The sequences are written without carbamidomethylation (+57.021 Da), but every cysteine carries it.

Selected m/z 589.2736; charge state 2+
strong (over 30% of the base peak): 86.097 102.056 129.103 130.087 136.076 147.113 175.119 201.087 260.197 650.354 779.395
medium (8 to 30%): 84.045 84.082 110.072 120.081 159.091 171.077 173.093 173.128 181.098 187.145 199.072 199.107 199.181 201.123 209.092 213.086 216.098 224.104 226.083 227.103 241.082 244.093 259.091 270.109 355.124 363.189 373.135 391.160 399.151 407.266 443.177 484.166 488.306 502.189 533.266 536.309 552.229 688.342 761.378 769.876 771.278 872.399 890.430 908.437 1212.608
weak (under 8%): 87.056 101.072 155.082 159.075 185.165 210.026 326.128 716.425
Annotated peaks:
y1	147.113
y2	260.197
y3	407.266
y4	536.309
y5	650.354
y6	779.395
y7	908.437
b2	199.072
b3	270.109
b4	399.151
b7	771.278
y1-H2O	129.103
y1-NH3	130.087
y6-H2O	761.378
y7-H2O	890.430
a1	84.045
a2	171.077
internal-SA	159.075
internal-AE-CO	173.093
internal-AE	201.087
internal-EN-CO	216.098
internal-EN-H2O	226.083
internal-EE-H2O	241.082
internal-EN	244.093
internal-EE	259.091
internal-EEN-H2O	355.124
internal-EEN	373.135
internal-NEF	391.160
imm K-NH3	84.082
imm L/I	86.097
imm N	87.056
imm Q	101.072
imm E	102.056
imm F	120.081
Call: [Gln->pyro-Glu]-QSAEENEFIK
ID confidence: 0.99
Modified residues: cyclisation to pyroglutamate on the N-terminus
Molecular formula: C51H76N12O20
Error: +2.3 ppm
Explained intensity: 68%
Protein: Phenol 2-monooxygenase (SMACR_06784, A0A8S8ZNQ0)
Protein's organism: Sordaria macrospora
Order not shown by the fragments: Q1-S2

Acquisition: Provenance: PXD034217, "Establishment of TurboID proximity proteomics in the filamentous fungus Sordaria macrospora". Sample origin: Sordaria macrospora. Recorded for this sample: material: mycelium; medium: Sordaria Westergaard's medium with 50 nM biotin and 40 mg/L arginine; time: 4 days growth; treatment: biotin boost 10 µM, 30 min; extract: biotin affinity purification (Strep-Tactin). enzyme=trypsin. Acquired on Q Exactive HF. Processing: isotope clusters collapsed and converted to charge 1; other peaks left as measured.